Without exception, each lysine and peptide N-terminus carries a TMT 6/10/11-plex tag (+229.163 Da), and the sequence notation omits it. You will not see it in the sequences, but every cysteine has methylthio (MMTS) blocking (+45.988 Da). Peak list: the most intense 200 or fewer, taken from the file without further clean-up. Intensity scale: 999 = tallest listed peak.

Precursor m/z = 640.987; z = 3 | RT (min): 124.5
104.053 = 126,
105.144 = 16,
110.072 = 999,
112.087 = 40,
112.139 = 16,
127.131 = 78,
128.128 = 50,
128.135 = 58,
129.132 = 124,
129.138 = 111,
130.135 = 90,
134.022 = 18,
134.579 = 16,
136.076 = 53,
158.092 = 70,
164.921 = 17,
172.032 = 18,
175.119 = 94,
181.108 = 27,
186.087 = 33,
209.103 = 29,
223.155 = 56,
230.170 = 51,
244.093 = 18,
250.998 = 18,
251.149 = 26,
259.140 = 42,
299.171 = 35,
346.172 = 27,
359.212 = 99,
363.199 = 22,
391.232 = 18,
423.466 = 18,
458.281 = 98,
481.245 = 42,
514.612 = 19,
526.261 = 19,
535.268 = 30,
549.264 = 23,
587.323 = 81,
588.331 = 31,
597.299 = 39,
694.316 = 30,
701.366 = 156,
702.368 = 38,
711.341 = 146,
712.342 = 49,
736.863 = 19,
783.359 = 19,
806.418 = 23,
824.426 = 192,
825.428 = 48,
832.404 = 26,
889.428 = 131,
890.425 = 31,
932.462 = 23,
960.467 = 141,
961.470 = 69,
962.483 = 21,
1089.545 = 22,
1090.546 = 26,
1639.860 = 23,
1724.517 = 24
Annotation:
* 104.053 = immonium M
* 110.072 = immonium H
* 112.087 = immonium R-NH3
* 127.131 = reporter ion
* 128.128 = reporter ion
* 128.135 = reporter ion
* 129.132 = reporter ion
* 129.138 = reporter ion
* 130.135 = reporter ion
* 136.076 = immonium Y
* 158.092 = y1-NH3
* 175.119 = y1
* 181.108 = int(AH-CO)
* 186.087 = int(NA)
* 209.103 = int(AH)
* 223.155 = int(HL-CO)
* 230.170 = tag ion
* 244.093 = int(EN)
* 251.149 = int(HL)
* 259.140 = y2-NH3
* 299.171 = int(LNA)
* 346.172 = y3-NH3
* 359.212 = b1
* 363.199 = y3
* 458.281 = b2
* 481.245 = y8^2
* 526.261 = y4
* 549.264 = b8^2
* 587.323 = b3
* 588.331 = b3 isotope
* 597.299 = y5
* 694.316 = y6-NH3
* 701.366 = b4
* 702.368 = b4 isotope
* 711.341 = y6
* 712.342 = y6 isotope
* 806.418 = y7-H2O
* 824.426 = y7
* 825.428 = y7 isotope
* 832.404 = b5
* 889.428 = b6
* 890.425 = b6 isotope
* 960.467 = b7
* 961.470 = b7 isotope
* 1089.545 = y10
* 1090.546 = y10 isotope
Putative peptide: EVENMGAHLNAYSTR
Confidence: 99%
Other candidates: none
Mods: only the fixed ones; Calculated monoisotopic mass: 1919.9363 Da; Share of listed intensity explained: 92%; Source protein: Cytochrome b-c1 complex subunit 1, mitochondrial (UQCRC1, A0A5F9DIE5); Position in protein: 112-126; Protein's organism: Oryctolagus cuniculus; Observed mass: 1919.939 Da; Order not fixed by the main ion series: S13-T14

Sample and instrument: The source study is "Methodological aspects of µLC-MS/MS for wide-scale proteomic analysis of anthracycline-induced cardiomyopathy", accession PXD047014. Source organism: Oryctolagus cuniculus. The sample: strain: New Zealand White; material: left ventricular myocardium; tmt channels: daunorubicin-treated and saline control, 3 animals each. The protease used was trypsin. Tandem mass spectra were obtained on Q Exactive by means of HCD fragmentation.